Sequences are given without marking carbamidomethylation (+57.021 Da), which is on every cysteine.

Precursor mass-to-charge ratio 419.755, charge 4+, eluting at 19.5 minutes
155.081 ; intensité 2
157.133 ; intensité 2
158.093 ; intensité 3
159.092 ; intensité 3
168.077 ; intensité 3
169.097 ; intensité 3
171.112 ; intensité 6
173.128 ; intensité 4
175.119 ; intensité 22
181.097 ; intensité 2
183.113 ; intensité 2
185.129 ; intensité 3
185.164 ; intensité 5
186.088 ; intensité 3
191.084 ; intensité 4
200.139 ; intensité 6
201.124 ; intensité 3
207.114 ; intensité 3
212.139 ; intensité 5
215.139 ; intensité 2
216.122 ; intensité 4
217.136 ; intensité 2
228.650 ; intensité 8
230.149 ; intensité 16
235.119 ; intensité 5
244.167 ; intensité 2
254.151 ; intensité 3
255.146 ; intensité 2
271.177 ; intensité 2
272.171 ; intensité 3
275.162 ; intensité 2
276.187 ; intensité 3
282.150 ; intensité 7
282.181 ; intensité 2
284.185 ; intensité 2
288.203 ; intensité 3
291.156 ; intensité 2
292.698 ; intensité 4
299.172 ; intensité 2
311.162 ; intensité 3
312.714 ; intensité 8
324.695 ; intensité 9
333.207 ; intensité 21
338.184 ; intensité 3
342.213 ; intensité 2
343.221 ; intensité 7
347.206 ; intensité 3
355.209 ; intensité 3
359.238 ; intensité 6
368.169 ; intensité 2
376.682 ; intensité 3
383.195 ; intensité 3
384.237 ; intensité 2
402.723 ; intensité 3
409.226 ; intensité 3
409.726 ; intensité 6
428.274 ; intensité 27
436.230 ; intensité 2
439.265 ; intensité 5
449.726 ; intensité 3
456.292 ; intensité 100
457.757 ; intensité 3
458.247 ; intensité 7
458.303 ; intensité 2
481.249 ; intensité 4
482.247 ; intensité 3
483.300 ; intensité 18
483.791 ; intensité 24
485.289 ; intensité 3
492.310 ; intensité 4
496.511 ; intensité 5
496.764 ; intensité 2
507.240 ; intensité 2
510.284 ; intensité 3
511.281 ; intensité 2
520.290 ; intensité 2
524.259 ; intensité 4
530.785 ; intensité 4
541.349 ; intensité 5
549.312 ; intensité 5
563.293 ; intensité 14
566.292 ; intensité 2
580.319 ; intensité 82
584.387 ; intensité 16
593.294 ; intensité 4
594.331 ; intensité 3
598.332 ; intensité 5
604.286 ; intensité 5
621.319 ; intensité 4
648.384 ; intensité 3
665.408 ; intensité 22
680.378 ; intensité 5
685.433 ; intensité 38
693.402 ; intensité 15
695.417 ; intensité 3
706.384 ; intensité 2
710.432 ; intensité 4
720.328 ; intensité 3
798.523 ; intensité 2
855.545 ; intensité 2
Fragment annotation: 175.119 (y(1)+) | 288.203 (y(2)+) | 359.238 (y(3)+) | 456.292 (y(4)+) | 228.650 (y(4)++) | 584.387 (y(5)+) | 292.698 (y(5)++) | 685.433 (y(6)+) | 343.221 (y(6)++) | 798.523 (y(7)+) | 855.545 (y(8)+) | 428.274 (y(8)++) | 580.319 (b(5)+) | 693.402 (b(6)+) | 347.206 (b(6)++) | 158.093 (y(1)-NH3+) | 271.177 (y(2)-NH3+) | 342.213 (y(3)-NH3+) | 439.265 (y(4)-NH3+) | 284.185 (y(5)-NH3++) | 483.300 (y(9)-H2O++) | 483.791 (y(9)-NH3++) | 563.293 (b(5)-NH3+) | 282.150 (b(5)-NH3++) | 402.723 (b(7)-NH3++) | 185.164 (a(2)+) | 665.408 (a(6)+) | 157.133 (internal AI-CO) | 169.097 (internal PA) | 171.112 (internal GI) | 185.129 (internal AI) | 186.088 (internal QG) | 212.139 (internal TK-H2O) | 215.139 (internal IT) | 230.149 (internal TK) | 282.181 (internal PAI) | 299.172 (internal IQG) | 368.169 (internal RD[Dehydrated]N) | 481.249 (internal LRD[Dehydrated]N)
ID: VLRD[Dehydrated]NIQGITKPAIR, highly likely, 85%
Elemental formula: C74H130N24O20

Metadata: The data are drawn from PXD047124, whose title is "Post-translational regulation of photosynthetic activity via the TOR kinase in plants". Sample species: Nicotiana benthamiana. Conditions of this sample: material: leaf; treatment: vehicle (DMSO). Digestion protease: trypsin. Spectra were recorded on Q Exactive using HCD fragmentation.